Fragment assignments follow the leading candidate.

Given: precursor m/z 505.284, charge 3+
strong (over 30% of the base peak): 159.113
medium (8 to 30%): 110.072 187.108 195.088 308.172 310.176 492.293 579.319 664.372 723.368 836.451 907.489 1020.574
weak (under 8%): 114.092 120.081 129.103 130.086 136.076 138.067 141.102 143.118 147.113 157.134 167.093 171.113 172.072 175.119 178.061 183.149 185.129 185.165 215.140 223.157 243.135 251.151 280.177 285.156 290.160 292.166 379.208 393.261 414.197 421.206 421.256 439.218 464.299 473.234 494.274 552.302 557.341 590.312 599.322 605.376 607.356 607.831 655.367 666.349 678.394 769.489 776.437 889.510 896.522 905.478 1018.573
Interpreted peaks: y1 (147.113), y2 (310.176), y3 (439.218), y4 (552.302), y5 (666.349), y6 (723.368), y7 (836.451), y8 (907.489), y9 (1020.574), y10++ (579.319), y11++ (607.831), y12++ (664.372), b2 (187.108), b5 (494.274), b6 (607.356), b7 (678.394), y1-H2O (129.103), y1-NH3 (130.086), y2-H2O (292.166), y3-H2O (421.206), y11-NH3++ (599.322), y12-H2O++ (655.367), a2 (159.113), internal IG-CO (143.118), internal LA-CO (157.134), internal GH-CO (167.093), internal IG (171.113), internal GN (172.072), internal LA (185.129), internal GH (195.088), internal LE-CO (215.140), internal HL-CO (223.157), internal LE (243.135), internal HL (251.151), internal LGN (285.156), internal IGH (308.172), internal GHLA (379.208), internal GNLE (414.197), internal IGHL (421.256), imm H (110.072), imm Y (136.076)
Sequences that fit:
1. SVIGHLALGNLEYK (near certain, 99%)
Modified residues: none; Molecular formula: C69H112N18O20; Calculated mass: 1512.8300 Da; Share of listed intensity explained: 85%; Bonds covered: 12 of 13; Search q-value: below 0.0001; Species: Photorhabdus laumondii; Precursor neutral mass: 1512.830 Da; Stretches of unproven order: S1-V2

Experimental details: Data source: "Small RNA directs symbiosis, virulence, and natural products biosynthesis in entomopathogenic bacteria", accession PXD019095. Sample species: Photorhabdus laumondii. Proteins were digested with trypsin. The instrument in this experiment was Q Exactive.